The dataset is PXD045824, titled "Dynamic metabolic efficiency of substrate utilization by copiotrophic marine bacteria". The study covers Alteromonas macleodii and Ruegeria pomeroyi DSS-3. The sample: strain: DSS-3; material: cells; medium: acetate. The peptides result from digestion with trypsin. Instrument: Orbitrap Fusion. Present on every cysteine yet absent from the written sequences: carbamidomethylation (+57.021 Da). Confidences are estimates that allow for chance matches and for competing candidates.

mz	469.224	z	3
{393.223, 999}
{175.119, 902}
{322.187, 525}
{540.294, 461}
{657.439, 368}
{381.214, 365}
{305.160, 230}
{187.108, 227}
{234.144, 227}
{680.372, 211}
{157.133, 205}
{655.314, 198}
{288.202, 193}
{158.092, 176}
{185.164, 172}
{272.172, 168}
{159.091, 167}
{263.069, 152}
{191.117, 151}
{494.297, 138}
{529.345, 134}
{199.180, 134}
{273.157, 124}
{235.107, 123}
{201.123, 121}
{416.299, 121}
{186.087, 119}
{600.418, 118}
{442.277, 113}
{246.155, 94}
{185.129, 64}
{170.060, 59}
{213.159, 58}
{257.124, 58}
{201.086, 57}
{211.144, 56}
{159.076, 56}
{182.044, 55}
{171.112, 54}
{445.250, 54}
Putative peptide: VKDM[Oxidation]FNDFAFR
Conf.: 0.99
Alternative assignments: none
Modified residues: oxidation on M4; Elemental formula: C64H92N16O18S; Matched intensity: 46%; From protein: Threonine synthase (thrC, Q5LNY2); Position in protein: 201-211; Measured neutral mass: 1404.650 Da
Fragment annotation:
{393.223, 999} "y(3)+"
{175.119, 902} "y(1)+"
{322.187, 525} "y(2)+"
{540.294, 461} "y(4)+"
{657.439, 368} "unassigned"
{381.214, 365} "unassigned"
{305.160, 230} "y(2)-NH3+"
{187.108, 227} "unassigned"
{234.144, 227} "unassigned"
{680.372, 211} "unassigned"
{157.133, 205} "unassigned"
{655.314, 198} "y(5)+"
{288.202, 193} "unassigned"
{158.092, 176} "y(1)-NH3+"
{185.164, 172} "unassigned"
{272.172, 168} "unassigned"
{159.091, 167} "unassigned"
{263.069, 152} "internal-DM[Oxidation]"
{191.117, 151} "unassigned"
{494.297, 138} "unassigned"
{529.345, 134} "unassigned"
{199.180, 134} "unassigned"
{273.157, 124} "unassigned"
{235.107, 123} "unassigned"
{201.123, 121} "unassigned"
{416.299, 121} "unassigned"
{186.087, 119} "unassigned"
{600.418, 118} "unassigned"
{442.277, 113} "unassigned"
{246.155, 94} "unassigned"
{185.129, 64} "unassigned"
{170.060, 59} "unassigned"
{213.159, 58} "unassigned"
{257.124, 58} "unassigned"
{201.086, 57} "unassigned"
{211.144, 56} "b(2)-NH3+"
{159.076, 56} "unassigned"
{182.044, 55} "unassigned"
{171.112, 54} "unassigned"
{445.250, 54} "unassigned"